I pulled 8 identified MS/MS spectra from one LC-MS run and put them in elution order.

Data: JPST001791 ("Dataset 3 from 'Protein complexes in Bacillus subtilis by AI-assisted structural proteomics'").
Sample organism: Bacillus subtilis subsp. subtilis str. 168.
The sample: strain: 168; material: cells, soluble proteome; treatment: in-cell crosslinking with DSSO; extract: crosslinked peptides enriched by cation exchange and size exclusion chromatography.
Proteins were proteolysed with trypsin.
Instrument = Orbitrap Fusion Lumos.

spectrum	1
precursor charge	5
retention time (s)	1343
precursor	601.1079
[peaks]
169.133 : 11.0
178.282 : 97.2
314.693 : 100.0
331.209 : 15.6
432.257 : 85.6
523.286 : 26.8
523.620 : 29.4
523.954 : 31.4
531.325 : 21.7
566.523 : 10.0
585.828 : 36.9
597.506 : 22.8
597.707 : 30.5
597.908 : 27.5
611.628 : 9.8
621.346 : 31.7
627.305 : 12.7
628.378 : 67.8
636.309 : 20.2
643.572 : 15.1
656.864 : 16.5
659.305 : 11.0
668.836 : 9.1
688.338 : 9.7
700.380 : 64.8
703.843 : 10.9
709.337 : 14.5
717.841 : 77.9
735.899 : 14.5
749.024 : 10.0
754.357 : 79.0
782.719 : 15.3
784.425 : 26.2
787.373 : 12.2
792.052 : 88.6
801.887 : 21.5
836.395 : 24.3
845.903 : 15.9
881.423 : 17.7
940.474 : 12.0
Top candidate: SASKPEPKEETSYPASAAGDKEIPVTGVR
Conf.: 0.90
Mods: none
Theoretical neutral mass: 3000.5040 Da
Ions assigned: y6++ (314.693), y3 (331.209), y4 (432.257), y16+++ (523.286), y16+++ isotope (523.620), y16+++ 2nd isotope (523.954), y5 (531.325), y11++ (585.828), precursor-H2O^5 (597.506), precursor-NH3^5 (597.707), precursor-NH3^5 isotope (597.908), y12++ (621.346), b12-H2O++ (627.305), y6 (628.378), b12++ (636.309), y13++ (656.864), y14++ (700.380), b13++ (717.841), y15++ (735.899), b22+++ (754.357), y16++ (784.425), b23+++ (792.052), b15++ (801.887), b16-H2O++ (836.395)

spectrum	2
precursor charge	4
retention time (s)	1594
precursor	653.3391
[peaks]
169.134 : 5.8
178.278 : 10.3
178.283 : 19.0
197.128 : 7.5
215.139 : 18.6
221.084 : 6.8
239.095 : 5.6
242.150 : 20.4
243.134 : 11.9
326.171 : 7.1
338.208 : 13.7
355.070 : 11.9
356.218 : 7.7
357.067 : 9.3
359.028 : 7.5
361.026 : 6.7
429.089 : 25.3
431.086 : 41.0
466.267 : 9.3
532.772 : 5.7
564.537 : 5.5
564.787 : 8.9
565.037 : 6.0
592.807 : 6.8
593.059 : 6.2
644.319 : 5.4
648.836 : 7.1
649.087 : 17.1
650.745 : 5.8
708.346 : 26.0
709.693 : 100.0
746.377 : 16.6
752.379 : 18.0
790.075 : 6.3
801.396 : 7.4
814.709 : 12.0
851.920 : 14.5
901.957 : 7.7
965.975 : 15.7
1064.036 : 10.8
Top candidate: EIIQPVEVTSVPHSHQHVEGM[Oxidation]IK
Conf.: 0.90
Mods: oxidation on M21
Theoretical neutral mass: 2609.3272 Da
Ions assigned: int PV-CO (169.134), int PV (197.128), a2 (215.139), int IQ (242.150), b2 (243.134), int PVE (326.171), b3-H2O (338.208), b3 (356.218), b4-H2O (466.267), y20++++ (564.537), y20++++ isotope (564.787), y20++++ 2nd isotope (565.037), y21++++ (592.807), y21++++ isotope (593.059), y17+++ (644.319), precursor-H2O++++ (648.836), precursor-NH3++++ (649.087), y12++ (708.346), y19+++ (709.693), y20+++ (752.379), y21+++ (790.075), y14++ (801.396), y15++ (851.920), y17++ (965.975), y19++ (1064.036)

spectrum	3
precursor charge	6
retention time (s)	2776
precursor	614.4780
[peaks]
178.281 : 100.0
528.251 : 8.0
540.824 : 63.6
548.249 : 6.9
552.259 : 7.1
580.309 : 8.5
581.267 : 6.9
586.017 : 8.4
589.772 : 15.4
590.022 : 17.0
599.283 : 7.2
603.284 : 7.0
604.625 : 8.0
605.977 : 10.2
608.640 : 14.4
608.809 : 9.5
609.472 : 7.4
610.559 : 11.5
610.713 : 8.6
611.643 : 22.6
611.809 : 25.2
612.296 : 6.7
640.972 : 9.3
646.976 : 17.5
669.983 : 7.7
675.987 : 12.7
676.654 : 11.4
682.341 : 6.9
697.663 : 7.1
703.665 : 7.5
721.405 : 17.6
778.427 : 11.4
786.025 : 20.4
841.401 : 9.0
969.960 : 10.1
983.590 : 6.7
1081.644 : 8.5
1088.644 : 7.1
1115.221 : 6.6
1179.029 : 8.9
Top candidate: KGDYIHLSPNTHVNM[Oxidation]SQSTNDVFPTAIHISTLK
Conf.: 0.90
Mods: oxidation on M15
Theoretical neutral mass: 3680.8257 Da
Ions assigned: y10++ (540.824), precursor-NH3^6 (611.643), precursor-NH3^6 isotope (611.809), b17+++ (646.976), b18+++ (675.987), b12++ (682.341), y13++ (721.405), y14++ (778.427), b21+++ (786.025), b17++ (969.960), y9 (983.590)

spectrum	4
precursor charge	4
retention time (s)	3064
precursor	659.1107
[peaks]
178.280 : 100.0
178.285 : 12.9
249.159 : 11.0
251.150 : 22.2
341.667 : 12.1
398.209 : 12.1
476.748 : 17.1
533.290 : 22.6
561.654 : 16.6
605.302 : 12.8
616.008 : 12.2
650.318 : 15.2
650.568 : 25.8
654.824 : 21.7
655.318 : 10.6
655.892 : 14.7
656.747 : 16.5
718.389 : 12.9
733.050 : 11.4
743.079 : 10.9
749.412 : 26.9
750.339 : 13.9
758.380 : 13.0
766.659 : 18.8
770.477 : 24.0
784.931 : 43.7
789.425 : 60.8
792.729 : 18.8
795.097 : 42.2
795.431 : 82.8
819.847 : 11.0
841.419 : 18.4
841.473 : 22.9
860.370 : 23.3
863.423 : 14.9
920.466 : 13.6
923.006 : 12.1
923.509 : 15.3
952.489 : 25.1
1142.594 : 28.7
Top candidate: IHPAGELAYLANIKPQTASFHLNK
Conf.: 0.90
Mods: none
Theoretical neutral mass: 2632.4126 Da
Ions assigned: b2 (251.150), b9++ (476.748), b10++ (533.290), b6 (605.302), b7 (718.389), y13++ (749.412), y14++ (784.931), b8 (789.425), y22+++ (795.097), y22+++ isotope (795.431), y15++ (841.473), y16++ (923.006), y16++ isotope (923.509), b9 (952.489), y10 (1142.594)

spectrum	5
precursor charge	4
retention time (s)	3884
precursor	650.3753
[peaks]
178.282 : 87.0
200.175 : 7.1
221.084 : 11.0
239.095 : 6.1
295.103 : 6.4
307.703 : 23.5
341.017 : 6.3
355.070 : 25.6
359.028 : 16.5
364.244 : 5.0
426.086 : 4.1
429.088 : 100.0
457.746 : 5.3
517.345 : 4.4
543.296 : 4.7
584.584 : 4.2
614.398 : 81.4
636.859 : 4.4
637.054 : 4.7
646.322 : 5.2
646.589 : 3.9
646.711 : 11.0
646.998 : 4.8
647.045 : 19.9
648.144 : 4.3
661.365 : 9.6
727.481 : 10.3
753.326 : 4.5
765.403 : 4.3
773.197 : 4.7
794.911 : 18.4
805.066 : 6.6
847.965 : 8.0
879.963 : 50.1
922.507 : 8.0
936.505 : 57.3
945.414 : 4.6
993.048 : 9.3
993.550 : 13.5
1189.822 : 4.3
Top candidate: RIIYDLRPM[Oxidation]ALDDLGLIPTLRK
Conf.: 0.90
Mods: oxidation on M9
Theoretical neutral mass: 2597.4727 Da
Ions assigned: y5++ (307.703), y6++ (364.244), y4 (517.345), y5 (614.398), y17+++ (646.711), y17+++ isotope (647.045), b5 (661.365), y6 (727.481), b13++ (794.911), b15++ (879.963), b16++ (936.505), b17++ (993.048), b17++ isotope (993.550)

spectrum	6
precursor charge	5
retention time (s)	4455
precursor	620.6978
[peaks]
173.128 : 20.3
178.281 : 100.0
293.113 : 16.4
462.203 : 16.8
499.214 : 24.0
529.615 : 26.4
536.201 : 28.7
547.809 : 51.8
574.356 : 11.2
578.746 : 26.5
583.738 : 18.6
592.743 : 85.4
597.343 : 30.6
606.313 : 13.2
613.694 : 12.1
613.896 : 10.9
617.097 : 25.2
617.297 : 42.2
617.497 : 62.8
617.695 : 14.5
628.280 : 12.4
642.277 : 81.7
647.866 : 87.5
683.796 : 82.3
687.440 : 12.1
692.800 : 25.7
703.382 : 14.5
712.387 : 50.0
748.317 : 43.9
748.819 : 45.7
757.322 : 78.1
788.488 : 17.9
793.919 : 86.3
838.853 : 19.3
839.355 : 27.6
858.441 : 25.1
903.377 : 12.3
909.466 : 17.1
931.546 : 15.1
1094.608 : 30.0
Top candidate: AYNHDMHDSLVTEYETVYETLEALKK
Conf.: 0.90
Mods: none
Theoretical neutral mass: 3098.4543 Da
Ions assigned: int EY (293.113), b12+++ (462.203), y13+++ (529.615), b9++ (536.201), y9++ (547.809), b10-H2O++ (583.738), b10++ (592.743), y10++ (597.343), y15+++ (606.313), precursor-H2O^5 (617.097), precursor-NH3^5 (617.297), precursor-NH3^5 isotope (617.497), precursor-NH3^5 2nd isotope (617.695), b11++ (642.277), y11++ (647.866), b12-H2O++ (683.796), b12++ (692.800), y12-H2O++ (703.382), y12++ (712.387), b13-H2O++ (748.317), b13-H2O++ isotope (748.819), b13++ (757.322), y13++ (793.919), b14++ (838.853), b14++ isotope (839.355), y14++ (858.441), b15++ (903.377), y8 (931.546), y9 (1094.608)

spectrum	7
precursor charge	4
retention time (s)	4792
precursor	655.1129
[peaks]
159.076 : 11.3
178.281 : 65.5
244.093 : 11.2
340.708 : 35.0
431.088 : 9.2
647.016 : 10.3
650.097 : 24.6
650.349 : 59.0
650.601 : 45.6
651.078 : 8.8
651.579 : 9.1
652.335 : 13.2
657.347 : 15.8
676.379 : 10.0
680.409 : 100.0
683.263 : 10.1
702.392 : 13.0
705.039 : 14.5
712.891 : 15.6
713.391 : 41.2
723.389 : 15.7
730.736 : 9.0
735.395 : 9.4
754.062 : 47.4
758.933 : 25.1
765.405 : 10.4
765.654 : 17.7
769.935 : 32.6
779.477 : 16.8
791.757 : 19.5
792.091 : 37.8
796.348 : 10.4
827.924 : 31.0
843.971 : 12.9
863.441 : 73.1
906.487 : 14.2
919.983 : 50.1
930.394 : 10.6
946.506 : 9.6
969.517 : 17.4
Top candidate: DAGMFGTLRHLIIGGDALVPHIVSK
Conf.: 0.90
Mods: none
Theoretical neutral mass: 2616.4210 Da
Ions assigned: a2 (159.076), b3 (244.093), y6++ (340.708), y6 (680.409), b13++ (713.391), y7 (779.477), b16++ (827.924), b17++ (863.441), b18++ (919.983), b19++ (969.517)

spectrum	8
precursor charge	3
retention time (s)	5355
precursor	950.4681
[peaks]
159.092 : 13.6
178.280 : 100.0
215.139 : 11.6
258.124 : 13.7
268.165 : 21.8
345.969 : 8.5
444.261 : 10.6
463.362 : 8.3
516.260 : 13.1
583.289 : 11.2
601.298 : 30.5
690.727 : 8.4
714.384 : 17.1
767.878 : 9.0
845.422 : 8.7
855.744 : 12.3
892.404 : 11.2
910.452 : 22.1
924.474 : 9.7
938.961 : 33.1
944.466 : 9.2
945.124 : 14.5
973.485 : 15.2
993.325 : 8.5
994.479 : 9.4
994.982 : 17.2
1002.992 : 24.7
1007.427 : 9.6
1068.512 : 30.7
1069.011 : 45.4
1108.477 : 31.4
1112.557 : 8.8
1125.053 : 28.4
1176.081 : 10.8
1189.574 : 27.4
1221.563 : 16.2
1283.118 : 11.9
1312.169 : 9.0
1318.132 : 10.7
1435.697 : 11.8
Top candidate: LTAWELMQGGIDVTLITDSM[Oxidation]AAHTMK
Conf.: 0.95
Mods: oxidation on M20
Theoretical neutral mass: 2848.3809 Da
Ions assigned: imm(W) (159.092), b2 (215.139), int AW (258.124), b3-H2O (268.165), y4 (516.260), b5-H2O (583.289), b5 (601.298), b6 (714.384), y14++ (767.878), b7 (845.422), y8 (892.404), y17++ (910.452), y18++ (938.961), precursor-H2O+++ (944.466), b8 (973.485), y19-NH3++ (994.479), y19-NH3++ isotope (994.982), y19++ (1002.992), y9 (1007.427), y20++ (1068.512), y20++ isotope (1069.011), y10 (1108.477), y21++ (1125.053), y22++ (1189.574), y11 (1221.563), y24++ (1318.132), y13 (1435.697)